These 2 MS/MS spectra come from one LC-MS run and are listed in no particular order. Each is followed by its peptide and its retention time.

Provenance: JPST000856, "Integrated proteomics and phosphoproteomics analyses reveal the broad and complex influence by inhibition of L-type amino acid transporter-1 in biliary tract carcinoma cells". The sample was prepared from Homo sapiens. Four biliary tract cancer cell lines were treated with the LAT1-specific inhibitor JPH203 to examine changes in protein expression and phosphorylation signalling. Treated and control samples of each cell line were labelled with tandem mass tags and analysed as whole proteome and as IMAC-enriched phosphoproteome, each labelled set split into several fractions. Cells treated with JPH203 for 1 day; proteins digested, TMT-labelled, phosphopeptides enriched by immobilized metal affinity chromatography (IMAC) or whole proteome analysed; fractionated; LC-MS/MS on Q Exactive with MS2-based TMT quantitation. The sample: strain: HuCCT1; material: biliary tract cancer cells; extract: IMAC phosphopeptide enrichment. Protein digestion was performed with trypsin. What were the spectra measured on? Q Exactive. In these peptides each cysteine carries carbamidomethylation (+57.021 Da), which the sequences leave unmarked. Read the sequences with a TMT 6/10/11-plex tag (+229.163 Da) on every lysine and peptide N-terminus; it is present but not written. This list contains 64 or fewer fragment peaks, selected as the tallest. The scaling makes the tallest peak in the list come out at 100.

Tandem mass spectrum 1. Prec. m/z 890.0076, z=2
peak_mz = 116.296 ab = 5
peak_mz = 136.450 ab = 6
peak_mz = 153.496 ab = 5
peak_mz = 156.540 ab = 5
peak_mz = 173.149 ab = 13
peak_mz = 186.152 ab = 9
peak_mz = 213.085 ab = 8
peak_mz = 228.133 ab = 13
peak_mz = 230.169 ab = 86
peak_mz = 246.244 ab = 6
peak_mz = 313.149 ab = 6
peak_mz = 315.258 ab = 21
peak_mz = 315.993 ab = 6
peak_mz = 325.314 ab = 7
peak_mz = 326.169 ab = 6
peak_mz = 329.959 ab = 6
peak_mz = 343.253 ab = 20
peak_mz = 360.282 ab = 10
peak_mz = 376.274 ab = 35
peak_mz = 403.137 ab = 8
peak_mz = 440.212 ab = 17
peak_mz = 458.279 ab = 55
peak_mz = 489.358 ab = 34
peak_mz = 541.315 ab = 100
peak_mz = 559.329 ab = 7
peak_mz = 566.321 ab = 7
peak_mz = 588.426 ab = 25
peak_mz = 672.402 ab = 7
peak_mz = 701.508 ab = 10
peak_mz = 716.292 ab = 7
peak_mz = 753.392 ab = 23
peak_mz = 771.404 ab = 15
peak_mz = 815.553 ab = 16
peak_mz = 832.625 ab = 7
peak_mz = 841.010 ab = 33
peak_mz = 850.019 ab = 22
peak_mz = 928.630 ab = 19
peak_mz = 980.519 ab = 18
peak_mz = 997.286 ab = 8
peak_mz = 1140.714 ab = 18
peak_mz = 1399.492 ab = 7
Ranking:
1) LDT[Phospho]PDINIVLK	0.99
Interpreted peaks:
  213.085 int PD
  228.133 int IN
  230.169 intact tag
  315.258 a1
  326.169 int PDI
  343.253 b1
  376.274 y1
  440.212 int PDIN
  458.279 b2
  489.358 y2
  541.315 b3-H3PO4
  588.426 y3
  701.508 y4
  753.392 b5-H3PO4
  815.553 y5
  841.010 prec-H3PO4 2+
  928.630 y6
  980.519 b7-H3PO4
  1140.714 y8
Elution time: 91.7 minutes

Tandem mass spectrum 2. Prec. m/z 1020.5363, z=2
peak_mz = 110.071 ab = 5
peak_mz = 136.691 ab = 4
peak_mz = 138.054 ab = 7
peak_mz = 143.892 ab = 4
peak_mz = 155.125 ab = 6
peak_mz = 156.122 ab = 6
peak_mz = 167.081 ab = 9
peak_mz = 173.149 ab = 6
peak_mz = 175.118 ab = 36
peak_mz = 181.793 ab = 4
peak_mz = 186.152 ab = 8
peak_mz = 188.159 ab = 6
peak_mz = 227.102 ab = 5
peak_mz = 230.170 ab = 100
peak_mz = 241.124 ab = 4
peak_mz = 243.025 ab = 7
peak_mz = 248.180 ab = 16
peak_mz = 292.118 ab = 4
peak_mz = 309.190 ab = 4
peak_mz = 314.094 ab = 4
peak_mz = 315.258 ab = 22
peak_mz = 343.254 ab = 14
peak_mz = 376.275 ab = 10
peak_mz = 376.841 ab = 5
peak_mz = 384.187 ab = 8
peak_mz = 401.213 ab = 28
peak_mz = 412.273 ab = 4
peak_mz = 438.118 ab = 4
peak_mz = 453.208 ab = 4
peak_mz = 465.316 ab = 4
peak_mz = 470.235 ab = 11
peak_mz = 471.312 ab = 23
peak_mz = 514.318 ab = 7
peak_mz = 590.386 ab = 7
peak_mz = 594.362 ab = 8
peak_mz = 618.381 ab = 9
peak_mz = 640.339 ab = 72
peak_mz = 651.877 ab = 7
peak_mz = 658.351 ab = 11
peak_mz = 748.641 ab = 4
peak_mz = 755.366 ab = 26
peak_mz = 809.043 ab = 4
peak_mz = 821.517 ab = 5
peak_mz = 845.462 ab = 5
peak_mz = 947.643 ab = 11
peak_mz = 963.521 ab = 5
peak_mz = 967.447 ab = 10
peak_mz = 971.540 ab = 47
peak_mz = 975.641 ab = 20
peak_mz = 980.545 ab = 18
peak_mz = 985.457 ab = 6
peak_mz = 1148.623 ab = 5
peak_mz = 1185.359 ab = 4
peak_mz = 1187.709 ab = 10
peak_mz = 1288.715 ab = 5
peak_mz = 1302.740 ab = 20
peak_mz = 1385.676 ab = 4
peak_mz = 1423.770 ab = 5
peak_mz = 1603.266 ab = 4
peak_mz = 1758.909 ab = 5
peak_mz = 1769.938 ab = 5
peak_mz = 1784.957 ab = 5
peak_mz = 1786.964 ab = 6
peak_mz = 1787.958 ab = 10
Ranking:
1) IQFKPDDGIS[Phospho]PER	0.99
Interpreted peaks:
  175.118 y1
  227.102 int PE
  230.170 intact tag
  315.258 a1
  343.254 b1
  384.187 y3-NH3
  401.213 y3
  470.235 y4-H3PO4
  471.312 b2
  590.386 a3
  594.362 b6 2+
  618.381 b3
  640.339 y6-H3PO4
  651.877 b7 2+
  755.366 y7-H3PO4
  947.643 a4
  967.447 y9-H3PO4
  971.540 prec-H3PO4 2+
  975.641 b4
  1187.709 b6
  1302.740 b7
Elution time: 68.8 minutes